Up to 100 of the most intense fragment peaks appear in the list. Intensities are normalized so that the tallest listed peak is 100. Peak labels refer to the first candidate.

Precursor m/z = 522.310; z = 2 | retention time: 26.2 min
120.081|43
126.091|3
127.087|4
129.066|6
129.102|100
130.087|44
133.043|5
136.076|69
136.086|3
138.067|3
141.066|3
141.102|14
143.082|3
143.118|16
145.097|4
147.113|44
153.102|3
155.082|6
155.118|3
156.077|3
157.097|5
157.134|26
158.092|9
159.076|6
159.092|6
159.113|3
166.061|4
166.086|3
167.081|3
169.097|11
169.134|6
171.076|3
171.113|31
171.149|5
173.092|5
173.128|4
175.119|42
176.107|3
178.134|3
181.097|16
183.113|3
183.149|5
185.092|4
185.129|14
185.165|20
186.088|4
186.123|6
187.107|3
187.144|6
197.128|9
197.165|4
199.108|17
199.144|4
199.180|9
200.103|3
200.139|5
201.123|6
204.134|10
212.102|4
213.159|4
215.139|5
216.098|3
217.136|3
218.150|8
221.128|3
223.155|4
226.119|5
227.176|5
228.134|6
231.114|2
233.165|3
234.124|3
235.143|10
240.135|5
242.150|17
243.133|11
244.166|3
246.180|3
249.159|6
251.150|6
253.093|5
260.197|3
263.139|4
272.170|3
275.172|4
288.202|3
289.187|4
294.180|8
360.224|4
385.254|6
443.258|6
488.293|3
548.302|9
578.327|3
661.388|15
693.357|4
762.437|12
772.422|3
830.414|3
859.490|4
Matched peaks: 147.113 y1 +K; 218.150 y2 +A; 289.187 y3 +A; 360.224 y4 +A; 548.302 y6 +ST; 661.388 y7 +L; 762.437 y8 +T; 859.490 y9 +P; 185.129 b2 +IA; 129.102 y1-H2O; 130.087 y1-NH3; 200.139 y2-H2O; 201.123 y2-NH3; 443.258 y5-H2O; 157.134 a2
Proposed sequence: IAPTLSTAAAK
How sure: 0.99
Next best: none in contention
Modifications: none
Share of listed intensity explained: 32%
Bond coverage: 8 of 10
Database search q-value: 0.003
Protein: Cell envelope biogenesis protein OmpA (CRU78_20135, A0A6A7RYV6)
Residues the ladder does not order: I1-A2, S6-T7

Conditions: Conditions of this sample: organism: wastewater treatment plant microbial community; extract: total protein, tryptic peptides. Digestion of the proteins employed trypsin. Instrument used: Q Exactive Plus. Fragmentation used: HCD.